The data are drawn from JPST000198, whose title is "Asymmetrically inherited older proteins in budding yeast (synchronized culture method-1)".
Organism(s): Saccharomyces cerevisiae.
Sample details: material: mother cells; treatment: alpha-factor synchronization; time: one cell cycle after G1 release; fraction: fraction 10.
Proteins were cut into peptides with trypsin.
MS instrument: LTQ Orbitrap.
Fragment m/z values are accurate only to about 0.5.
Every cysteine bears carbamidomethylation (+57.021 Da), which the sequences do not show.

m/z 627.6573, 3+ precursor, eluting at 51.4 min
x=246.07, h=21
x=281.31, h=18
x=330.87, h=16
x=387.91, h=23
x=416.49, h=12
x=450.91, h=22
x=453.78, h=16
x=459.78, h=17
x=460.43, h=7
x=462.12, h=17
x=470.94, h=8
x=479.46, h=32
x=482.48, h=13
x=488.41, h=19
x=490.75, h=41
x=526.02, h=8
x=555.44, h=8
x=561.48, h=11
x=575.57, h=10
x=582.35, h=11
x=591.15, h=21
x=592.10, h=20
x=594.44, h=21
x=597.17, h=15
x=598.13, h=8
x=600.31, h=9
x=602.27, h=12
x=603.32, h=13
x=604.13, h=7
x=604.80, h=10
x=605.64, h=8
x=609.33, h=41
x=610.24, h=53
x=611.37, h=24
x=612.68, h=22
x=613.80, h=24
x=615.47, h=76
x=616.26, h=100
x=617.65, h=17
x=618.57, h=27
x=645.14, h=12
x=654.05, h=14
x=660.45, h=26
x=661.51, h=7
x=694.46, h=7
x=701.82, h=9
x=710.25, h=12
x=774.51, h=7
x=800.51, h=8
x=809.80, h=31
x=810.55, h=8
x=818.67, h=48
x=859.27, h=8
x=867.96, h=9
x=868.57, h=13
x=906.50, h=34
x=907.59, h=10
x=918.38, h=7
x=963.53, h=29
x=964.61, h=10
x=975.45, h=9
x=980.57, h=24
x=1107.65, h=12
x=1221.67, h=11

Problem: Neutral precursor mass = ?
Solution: Subtract 1.00728 from the m/z and multiply the result by 3: 1879.950 Da.

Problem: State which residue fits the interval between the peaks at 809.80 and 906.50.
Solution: The observed gap, 96.70, agrees with the residue mass of proline (P), 97.05.

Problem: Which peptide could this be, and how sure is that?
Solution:
  HSHQAVNGSGPDLITDVK(+6), 0.99

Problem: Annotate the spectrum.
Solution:
y(6): 694.46
y(7): 809.80
y(8): 906.50
y(8)(2+): 453.78
y(9): 963.53
y(9)(2+): 482.48
y(10)(2+): 526.02
y(11): 1107.65
y(12): 1221.67
y(17)(3+): 582.35
b(5): 561.48
b(5)(2+): 281.31
b(6): 660.45
b(6)(2+): 330.87
b(7): 774.51
b(7)(2+): 387.91
b(8)(2+): 416.49
b(9): 918.38
b(9)(2+): 459.78
b(10): 975.45
b(10)(2+): 488.41
b(12)(2+): 594.44
b(9)-H2O(2+): 450.91
b(10)-H2O(2+): 479.46
b(6)+i: 661.51
y(8)+i: 907.59
y(9)+i: 964.61

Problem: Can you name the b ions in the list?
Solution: b5, b6, b7, b8, b9, b10 and b12.

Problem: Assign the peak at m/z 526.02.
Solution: At m/z 526.02: y(10)(2+), corresponding to the last 10 residues (SGPDLITDVK), charge 2+.

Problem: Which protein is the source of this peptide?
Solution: Multiple RNA-binding domain-containing protein 1 (MRD1, Q06106), residues 30 to 47.

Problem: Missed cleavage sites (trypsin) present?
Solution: No site was missed.